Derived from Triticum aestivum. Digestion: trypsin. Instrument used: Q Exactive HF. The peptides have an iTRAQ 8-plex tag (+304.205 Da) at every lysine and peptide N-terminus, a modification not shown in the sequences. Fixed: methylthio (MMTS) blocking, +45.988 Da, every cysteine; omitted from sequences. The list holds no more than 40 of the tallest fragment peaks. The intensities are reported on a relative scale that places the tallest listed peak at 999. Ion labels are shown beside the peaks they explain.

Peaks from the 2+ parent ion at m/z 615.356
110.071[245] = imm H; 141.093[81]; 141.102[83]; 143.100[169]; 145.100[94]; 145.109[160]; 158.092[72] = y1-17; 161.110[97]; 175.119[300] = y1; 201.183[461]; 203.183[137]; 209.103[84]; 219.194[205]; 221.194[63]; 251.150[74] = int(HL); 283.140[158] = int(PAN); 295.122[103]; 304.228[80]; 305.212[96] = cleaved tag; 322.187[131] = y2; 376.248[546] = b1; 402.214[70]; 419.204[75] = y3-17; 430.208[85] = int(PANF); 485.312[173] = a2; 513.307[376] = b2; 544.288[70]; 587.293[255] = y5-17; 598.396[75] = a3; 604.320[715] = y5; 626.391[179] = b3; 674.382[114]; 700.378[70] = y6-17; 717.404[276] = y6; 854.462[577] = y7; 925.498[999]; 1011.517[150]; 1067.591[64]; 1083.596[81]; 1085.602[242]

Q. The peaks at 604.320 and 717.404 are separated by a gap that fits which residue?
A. Here the gap is 113.084, a match for leucine or isoleucine (L/I) with its residue mass of 113.084.

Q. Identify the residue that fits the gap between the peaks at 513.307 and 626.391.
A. Gap: 113.084 | Match: leucine or isoleucine (L/I) | Residue mass: 113.084

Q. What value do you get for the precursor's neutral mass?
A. Subtract 1.00728 from the m/z and multiply the result by 2: 1228.697 Da.

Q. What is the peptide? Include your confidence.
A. AHLPANFR, confident

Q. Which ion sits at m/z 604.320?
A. Peak at m/z 604.320, assigned y5: the last 5 residues (PANFR), charge 1+.

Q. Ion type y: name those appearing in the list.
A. y1, y2, y5, y6 and y7.

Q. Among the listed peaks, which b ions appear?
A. b1, b2 and b3.